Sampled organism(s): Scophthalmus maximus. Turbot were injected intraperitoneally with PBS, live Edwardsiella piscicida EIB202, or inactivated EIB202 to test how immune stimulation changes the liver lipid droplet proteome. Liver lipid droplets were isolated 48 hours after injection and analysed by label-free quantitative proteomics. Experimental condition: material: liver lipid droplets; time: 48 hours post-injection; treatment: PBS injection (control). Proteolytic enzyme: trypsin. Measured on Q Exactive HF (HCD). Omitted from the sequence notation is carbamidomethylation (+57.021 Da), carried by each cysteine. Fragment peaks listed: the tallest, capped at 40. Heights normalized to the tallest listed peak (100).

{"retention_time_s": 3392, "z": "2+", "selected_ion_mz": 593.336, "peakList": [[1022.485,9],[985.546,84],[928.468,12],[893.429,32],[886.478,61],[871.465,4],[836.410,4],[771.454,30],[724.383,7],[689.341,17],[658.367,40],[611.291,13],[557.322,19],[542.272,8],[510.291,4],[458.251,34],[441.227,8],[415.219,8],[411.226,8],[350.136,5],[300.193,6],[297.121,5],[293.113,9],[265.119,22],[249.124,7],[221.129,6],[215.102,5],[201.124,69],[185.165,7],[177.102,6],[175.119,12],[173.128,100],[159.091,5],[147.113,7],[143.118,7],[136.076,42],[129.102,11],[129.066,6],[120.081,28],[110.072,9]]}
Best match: TVVDLTVPWR
Confidence: firm, 99%
Theoretical neutral mass: 1184.6554 Da | Share of listed intensity explained: 62% | Bonds covered: 7 of 9 | Measured neutral mass: 1184.657 Da | Stretches of unproven order: T1-V2, P8-W9
Peak identities: 173.128 [a2]; 985.546 [y8]; 201.124 [b2]; 886.478 [y7]; 658.367 [y5]; 458.251 [y3]; 771.454 [y6]; 557.322 [y4]; 175.119 [y1]; 441.227 [y3-NH3]; 415.219 [b4]; 300.193 [b3]; 215.102 [int(VD)]; 159.091 [imm W]; 510.291 [b5-H2O]
Probable second peptide in the scan: YEGFFGFYR (2+, m/z 593.27): 293.113 [b2]; 350.136 [b3]; 542.272 [y4]; 689.341 [y5]; 836.410 [y6]; 893.429 [y7]